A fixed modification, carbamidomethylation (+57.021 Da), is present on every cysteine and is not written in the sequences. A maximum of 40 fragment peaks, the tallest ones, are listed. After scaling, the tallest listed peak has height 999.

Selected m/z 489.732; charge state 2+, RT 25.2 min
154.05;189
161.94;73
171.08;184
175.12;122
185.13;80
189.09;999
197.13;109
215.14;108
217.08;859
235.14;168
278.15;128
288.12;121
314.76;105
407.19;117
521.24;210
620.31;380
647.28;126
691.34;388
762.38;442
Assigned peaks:
- a(2), 189.09
- b(2), 217.08
- y(2), 278.15
- b(3), 288.12
- y(3), 407.19
- y(4), 521.24
- y(5), 620.31
- y(6), 691.34
- y(7), 762.38
Ranking: {"SEAAVNEMK": 0.99}
Calculated monoisotopic mass: 977.4488 Da; Intensity explained: 74%; Bond coverage: 6 of 8; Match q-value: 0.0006; Protein: Fucoxanthin chl a/c light-harvesting protein, lhcr type (Lhcr1, B8C8Q0); Residues: 167-175; Stretches of unproven order: S1-E2, M8-K9

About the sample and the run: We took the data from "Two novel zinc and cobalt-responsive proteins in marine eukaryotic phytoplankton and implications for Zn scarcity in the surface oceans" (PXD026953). Sample details: organism: Thalassiosira pseudonana; strain: CCMP1335; material: whole cells; treatment: cobalt added (no zinc); time: log phase; medium: EDTA-buffered trace metal seawater medium. Digestion protease: trypsin. Analysis was carried out on Q Exactive.